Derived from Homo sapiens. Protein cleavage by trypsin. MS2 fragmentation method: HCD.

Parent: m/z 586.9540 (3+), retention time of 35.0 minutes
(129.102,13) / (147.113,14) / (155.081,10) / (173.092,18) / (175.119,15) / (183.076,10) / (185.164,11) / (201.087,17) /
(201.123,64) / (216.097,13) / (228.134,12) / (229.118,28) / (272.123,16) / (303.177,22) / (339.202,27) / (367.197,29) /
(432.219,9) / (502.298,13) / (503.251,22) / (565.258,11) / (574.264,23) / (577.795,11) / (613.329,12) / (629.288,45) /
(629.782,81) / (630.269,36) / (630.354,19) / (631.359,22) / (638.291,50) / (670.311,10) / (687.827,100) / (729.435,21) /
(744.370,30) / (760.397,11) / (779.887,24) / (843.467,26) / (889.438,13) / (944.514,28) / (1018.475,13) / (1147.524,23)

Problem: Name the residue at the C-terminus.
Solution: Arginine, written R.

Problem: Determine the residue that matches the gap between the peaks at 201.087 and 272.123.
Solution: It works out to 71.036, which fits alanine (A) (residue mass 71.037).

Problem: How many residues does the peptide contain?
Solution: Peptide length = 15 residues.

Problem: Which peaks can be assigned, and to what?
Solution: y_1 (175.119) | y_2 (303.177) | y_3 (432.219) | y_4 (503.251) | y_6 (760.397) | y_7 (889.438) | y_8 (1018.475) | y_9 (1147.524) | y_9++ (574.264) | y_10++ (638.291) | y_11++ (687.827) | y_12++ (744.370) | y_13++ (779.887) | b_2 (201.087) | b_3 (272.123) | y_9-H2O++ (565.258) | y_10-H2O++ (629.288) | y_10-NH3++ (629.782) | b_2-H2O (183.076) | b_4-H2O (367.197) | a_2 (173.092) | int(VQ) (228.134)

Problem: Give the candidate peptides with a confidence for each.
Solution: EAALVQQ[+0.9840]EEEKAEQR
Assignment confidence: 0.98